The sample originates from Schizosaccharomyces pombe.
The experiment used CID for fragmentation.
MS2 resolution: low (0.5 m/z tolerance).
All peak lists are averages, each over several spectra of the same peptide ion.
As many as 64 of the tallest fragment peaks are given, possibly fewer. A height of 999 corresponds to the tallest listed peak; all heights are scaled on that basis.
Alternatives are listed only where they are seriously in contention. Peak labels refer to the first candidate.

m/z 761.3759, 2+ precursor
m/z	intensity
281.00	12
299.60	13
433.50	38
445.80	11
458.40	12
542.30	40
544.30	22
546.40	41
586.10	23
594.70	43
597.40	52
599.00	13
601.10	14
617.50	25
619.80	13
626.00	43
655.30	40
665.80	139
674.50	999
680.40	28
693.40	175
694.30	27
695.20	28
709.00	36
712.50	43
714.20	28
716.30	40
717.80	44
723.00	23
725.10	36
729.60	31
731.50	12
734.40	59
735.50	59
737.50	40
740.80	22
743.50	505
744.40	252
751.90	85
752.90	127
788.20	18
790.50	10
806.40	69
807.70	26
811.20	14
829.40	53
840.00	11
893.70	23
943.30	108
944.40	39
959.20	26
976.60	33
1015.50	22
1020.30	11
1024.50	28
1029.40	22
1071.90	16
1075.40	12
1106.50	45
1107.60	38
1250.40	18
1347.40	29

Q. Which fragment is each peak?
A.
| m/z | ion |
|---|---|
| 546.40 | y5 |
| 693.40 | y6 +F |
| 806.40 | y7 +L |
| 943.30 | y8 +H |
| 1106.50 | y9 +Y |
| 597.40 | y10^2+ +S |
| 626.00 | y11^2+ +G |
| 716.30 | b7 |
| 829.40 | b8 +L |
| 976.60 | b9 +F |
| 674.50 | y12^2+ or b13^2+ |
| 751.90 | precursor-18^2+ |
| 694.30 | y6 M+1 |
| 944.40 | y8 M+1 |
| 1107.60 | y9 M+1 |

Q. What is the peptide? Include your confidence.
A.
- SSPGSYHLFLNGSR: 0.99

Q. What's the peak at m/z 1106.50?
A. m/z 1106.50 corresponds to y9, i.e. the last 9 residues (YHLFLNGSR), charge 1+.

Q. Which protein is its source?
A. Acetyl-CoA carboxylase (cut6, P78820), residues 647 to 660.